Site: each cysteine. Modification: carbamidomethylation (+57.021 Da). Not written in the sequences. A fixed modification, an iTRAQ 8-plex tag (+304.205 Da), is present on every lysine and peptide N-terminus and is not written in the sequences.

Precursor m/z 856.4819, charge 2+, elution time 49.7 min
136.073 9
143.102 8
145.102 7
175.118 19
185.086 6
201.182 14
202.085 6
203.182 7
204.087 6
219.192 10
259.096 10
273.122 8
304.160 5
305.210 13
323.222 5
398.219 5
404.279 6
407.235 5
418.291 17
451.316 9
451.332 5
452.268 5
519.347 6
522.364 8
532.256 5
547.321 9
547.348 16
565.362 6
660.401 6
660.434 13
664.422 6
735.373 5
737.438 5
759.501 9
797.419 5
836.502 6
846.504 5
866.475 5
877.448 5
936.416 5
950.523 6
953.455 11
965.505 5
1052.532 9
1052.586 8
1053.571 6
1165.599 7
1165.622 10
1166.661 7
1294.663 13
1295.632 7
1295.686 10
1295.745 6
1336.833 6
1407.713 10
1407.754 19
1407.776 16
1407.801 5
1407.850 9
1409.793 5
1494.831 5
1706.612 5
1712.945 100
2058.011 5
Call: LEIVSSFSVGVDR
Match confidence: strong
Chemical formula: C69[13C]7H126N19[15N]O24 | Calculated monoisotopic mass: 1710.9459 Da | Bond coverage: 5 of 12 | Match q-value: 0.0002 | Order not shown by the fragments: S5-D12
Peak identities:
175.118 y1
953.455 y9
1052.532 y10
1165.622 y11
1294.663 y12
418.291 b1
547.348 b2
660.434 b3
759.501 b4
273.122 y2-NH3
519.347 a2
305.210 cleaved tag

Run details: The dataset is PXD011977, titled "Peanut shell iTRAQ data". The sample was sourced from Arachis hypogaea. Sample conditions: run type: fraction series; material: shell; extract: high-pH reversed-phase peptide fraction; itraq channels: mixed treatment conditions. Proteins were subjected to digestion with trypsin. Spectrometer: TripleTOF 5600.